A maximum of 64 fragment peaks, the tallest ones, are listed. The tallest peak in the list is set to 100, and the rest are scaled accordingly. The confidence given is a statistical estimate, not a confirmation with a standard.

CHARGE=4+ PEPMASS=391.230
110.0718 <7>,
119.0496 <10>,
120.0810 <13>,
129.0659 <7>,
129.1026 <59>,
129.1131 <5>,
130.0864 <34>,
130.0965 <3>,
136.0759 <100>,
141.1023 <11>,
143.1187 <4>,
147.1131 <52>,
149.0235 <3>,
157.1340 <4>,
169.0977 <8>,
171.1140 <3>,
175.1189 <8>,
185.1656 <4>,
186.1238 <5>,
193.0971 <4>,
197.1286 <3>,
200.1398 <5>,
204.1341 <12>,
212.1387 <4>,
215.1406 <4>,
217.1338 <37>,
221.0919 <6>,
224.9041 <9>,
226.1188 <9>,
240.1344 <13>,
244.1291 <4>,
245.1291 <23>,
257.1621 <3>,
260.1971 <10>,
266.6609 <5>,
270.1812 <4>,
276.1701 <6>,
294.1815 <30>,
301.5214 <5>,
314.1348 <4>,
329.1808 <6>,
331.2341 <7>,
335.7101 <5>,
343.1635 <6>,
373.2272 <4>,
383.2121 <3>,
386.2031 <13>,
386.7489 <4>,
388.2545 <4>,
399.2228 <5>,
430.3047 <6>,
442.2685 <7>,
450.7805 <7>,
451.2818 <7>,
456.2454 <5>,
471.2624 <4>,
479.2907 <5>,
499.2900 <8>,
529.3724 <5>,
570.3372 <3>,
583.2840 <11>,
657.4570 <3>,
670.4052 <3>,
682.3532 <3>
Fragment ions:
y1 +K	147.1131
y2 +L	260.1971
y3 +A	331.2341
y4 +V	430.3047
y5 +V	529.3724
y7++ +DK	386.7489
y9++ +GA	450.7805
b1 +[+57.0215]-A	129.0659
b2 +K	257.1621
b3 +E	386.2031
b4 +I	499.2900
y1-H2O	129.1026
y1-NH3	130.0864
y9-NH3++	442.2685
b2-NH3	240.1344
b2-H2O++	120.0810
internal VA-CO	143.1187
internal VA	171.1140
internal YG-CO	193.0971
internal YG	221.0919
internal DK	244.1291
internal VVA	270.1812
imm(Y)	136.0759
y9++ M+1	451.2818
Proposed sequence: [+57.0215]-AKEIYGADKVVALK
P(correct): 0.80
Competing matches: AK[+57.0215]EIYGADKVVALK, 0.05; another sequence or form, 0.15
Neutral mass: 1560.891 Da

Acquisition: Species: Streptomyces peucetius subsp. caesius. Proteolysis: trypsin. Recorded with HCD fragmentation (instrument: Q Exactive HF).